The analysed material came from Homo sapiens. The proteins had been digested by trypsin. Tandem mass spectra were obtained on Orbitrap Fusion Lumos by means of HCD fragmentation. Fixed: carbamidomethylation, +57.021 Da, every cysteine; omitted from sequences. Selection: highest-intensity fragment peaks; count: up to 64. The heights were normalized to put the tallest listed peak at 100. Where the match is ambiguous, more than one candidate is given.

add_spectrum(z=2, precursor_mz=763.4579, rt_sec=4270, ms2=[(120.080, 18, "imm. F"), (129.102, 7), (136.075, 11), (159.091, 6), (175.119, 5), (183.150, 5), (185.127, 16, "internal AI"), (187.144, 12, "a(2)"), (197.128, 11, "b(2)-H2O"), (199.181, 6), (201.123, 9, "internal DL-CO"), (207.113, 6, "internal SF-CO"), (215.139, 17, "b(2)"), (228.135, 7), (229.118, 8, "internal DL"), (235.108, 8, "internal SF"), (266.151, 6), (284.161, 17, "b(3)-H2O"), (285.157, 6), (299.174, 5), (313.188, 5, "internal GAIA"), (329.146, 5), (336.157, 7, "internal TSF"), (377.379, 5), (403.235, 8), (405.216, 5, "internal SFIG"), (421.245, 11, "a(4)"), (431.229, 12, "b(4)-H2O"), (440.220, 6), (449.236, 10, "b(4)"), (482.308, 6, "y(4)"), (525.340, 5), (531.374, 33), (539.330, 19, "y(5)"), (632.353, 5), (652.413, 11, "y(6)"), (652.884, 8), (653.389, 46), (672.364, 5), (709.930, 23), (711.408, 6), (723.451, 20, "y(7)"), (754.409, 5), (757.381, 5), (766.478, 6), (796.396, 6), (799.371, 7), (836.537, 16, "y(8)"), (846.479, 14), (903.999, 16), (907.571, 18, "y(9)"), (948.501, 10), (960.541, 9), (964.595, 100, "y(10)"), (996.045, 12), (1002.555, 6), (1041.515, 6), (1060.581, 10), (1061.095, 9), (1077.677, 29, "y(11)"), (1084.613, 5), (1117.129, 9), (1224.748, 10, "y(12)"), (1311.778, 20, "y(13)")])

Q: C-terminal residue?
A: Lysine, K.

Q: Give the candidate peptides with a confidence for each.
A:
- LTSFIGAIAIGDLVK[+8.0142]: 99%

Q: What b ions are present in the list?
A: b2 and b4.